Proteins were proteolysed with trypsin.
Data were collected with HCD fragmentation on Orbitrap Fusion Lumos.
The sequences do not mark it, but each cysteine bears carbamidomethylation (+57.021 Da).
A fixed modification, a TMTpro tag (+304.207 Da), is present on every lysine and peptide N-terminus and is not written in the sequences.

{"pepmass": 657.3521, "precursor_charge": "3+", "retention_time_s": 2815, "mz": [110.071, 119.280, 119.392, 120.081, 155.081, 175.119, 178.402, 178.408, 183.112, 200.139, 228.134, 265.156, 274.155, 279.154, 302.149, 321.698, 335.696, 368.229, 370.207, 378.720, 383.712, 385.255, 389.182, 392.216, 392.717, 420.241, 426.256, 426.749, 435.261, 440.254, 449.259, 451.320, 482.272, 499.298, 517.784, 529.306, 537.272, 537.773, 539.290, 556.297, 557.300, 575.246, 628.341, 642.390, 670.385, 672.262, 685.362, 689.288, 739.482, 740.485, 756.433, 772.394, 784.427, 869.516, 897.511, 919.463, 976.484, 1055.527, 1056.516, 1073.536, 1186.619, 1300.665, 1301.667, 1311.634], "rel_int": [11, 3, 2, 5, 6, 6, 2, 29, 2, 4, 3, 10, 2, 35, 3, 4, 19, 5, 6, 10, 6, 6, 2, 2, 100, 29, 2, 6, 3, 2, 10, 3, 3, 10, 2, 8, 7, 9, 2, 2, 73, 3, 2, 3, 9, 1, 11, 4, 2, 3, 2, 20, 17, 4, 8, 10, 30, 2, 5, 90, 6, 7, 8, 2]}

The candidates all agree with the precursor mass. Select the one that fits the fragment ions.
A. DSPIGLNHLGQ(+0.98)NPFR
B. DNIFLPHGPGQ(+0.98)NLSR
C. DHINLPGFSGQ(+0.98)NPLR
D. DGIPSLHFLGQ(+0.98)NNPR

Select C (DHINLPGFSGQ(+0.98)NPLR). Matched b and y ions by option: 2 for A, 3 for B, 21 for C and 2 for D.

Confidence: almost certain
Fragment ions: 175.12: y(1); 385.26: y(3); 499.30: y(4); 628.34: y(5); 685.36: y(6); 772.39: y(7); 919.46: y(8); 976.48: y(9); 1073.54: y(10); 537.27: y(10)²⁺; 1186.62: y(11); 1300.67: y(12); 420.24: b(1); 557.30: b(2); 279.15: b(2)²⁺; 670.39: b(3); 335.70: b(3)²⁺; 784.43: b(4); 392.72: b(4)²⁺; 897.51: b(5); 449.26: b(5)²⁺; 368.23: y(3)-NH3; 482.27: y(4)-NH3; 1055.53: y(10)-H2O; 1056.52: y(10)-NH3; 539.29: b(2)-H2O; 383.71: b(4)-H2O²⁺; 440.25: b(5)-H2O²⁺; 517.78: b(7)-NH3²⁺; 529.31: a(2); 642.39: a(3); 756.43: a(4); 869.52: a(5); 155.08: internal PG; 200.14: internal IN-CO; 228.13: internal IN; 302.15: internal PGF; 389.18: internal PGFS; 575.25: internal PGFSGQ(+0.98); 110.07: imm. H; 120.08: imm. F; 537.77: y(10)²⁺+i; 1301.67: y(12)+i